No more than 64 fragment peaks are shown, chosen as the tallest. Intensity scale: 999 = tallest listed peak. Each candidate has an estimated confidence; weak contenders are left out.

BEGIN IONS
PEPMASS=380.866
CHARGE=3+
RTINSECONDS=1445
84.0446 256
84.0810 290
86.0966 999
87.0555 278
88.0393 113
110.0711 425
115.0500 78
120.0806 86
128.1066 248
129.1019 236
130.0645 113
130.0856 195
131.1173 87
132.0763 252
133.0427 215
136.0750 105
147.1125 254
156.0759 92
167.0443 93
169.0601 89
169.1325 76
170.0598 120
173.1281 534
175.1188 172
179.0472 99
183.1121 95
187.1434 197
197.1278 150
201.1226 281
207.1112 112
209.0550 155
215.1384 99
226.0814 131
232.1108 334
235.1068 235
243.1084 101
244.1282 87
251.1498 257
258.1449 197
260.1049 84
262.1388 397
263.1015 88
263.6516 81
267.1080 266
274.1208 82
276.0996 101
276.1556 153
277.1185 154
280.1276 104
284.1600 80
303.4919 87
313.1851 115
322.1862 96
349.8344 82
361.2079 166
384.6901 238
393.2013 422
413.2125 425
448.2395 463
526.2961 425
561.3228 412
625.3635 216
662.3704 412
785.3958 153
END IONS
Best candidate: NQLC(cam)VLHEK
Assignment confidence: 0.99
Mods: carbamidomethylation on C4
Chemical formula: C48H81N15O15S
Calculated mass: 1139.5757 Da
Intensity explained: 45%
Protein: Albumin (ALB, P02768)
Precursor neutral mass: 1139.576 Da
Peptide ends: one end was not made by the enzyme
Order taken from the database: N1-Q2
Peak annotations: 147.1125 -> y1; 276.1556 -> y2; 413.2125 -> y3; 207.1112 -> y3++; 526.2961 -> y4; 263.6516 -> y4++; 625.3635 -> y5; 313.1851 -> y5++; 785.3958 -> y6; 393.2013 -> y6++; 243.1084 -> b2; 129.1019 -> y1-H2O; 130.0856 -> y1-NH3; 258.1449 -> y2-H2O; 384.6901 -> y6-NH3++; 226.0814 -> b2-NH3; 87.0555 -> a1; 84.0446 -> immonium E-H2O; 84.0810 -> immonium K-NH3; 86.0966 -> immonium L/I; 110.0711 -> immonium H; 133.0427 -> immonium C(cam)

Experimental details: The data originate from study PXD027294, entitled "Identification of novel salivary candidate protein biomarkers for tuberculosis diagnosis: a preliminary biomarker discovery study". Sample origin: Homo sapiens. Digested with trypsin. Acquisition details: instrument Q Exactive, fragmentation HCD.